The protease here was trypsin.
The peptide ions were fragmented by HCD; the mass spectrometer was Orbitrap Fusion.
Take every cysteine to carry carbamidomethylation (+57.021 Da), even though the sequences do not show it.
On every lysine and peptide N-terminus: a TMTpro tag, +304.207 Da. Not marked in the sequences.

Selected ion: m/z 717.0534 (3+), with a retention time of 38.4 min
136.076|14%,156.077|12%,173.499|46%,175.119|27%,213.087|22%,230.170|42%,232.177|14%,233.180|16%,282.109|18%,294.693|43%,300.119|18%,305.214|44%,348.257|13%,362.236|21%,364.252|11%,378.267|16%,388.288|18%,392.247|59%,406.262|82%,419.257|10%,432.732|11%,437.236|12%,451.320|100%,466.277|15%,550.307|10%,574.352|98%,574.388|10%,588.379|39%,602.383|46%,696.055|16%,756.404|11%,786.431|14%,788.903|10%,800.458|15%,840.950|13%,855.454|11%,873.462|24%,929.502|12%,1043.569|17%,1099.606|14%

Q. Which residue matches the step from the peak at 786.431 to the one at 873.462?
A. Taking the difference yields 87.031, in agreement with serine (S), residue mass 87.032.

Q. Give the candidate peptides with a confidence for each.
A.
- TPAPDSLGLEM(+15.99)EHK (confidence 99%)

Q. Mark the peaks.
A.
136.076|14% [n/a],156.077|12% [n/a],173.499|46% [n/a],175.119|27% [n/a],213.087|22% [PD internal],230.170|42% [n/a],232.177|14% [n/a],233.180|16% [n/a],282.109|18% [PDS-H2O internal],294.693|43% [y2++],300.119|18% [PDS internal],305.214|44% [intact tag],348.257|13% [n/a],362.236|21% [n/a],364.252|11% [n/a],378.267|16% [a1],388.288|18% [n/a],392.247|59% [n/a],406.262|82% [b1],419.257|10% [n/a],432.732|11% [y4++],437.236|12% [n/a],451.320|100% [y1],466.277|15% [n/a],550.307|10% [n/a],574.352|98% [b3],574.388|10% [n/a],588.379|39% [y2],602.383|46% [n/a],696.055|16% [n/a],756.404|11% [n/a],786.431|14% [b5],788.903|10% [n/a],800.458|15% [y4-CH4SO],840.950|13% [n/a],855.454|11% [b6-H2O],873.462|24% [b6],929.502|12% [y5-CH4SO],1043.569|17% [b8],1099.606|14% [y7-CH4SO]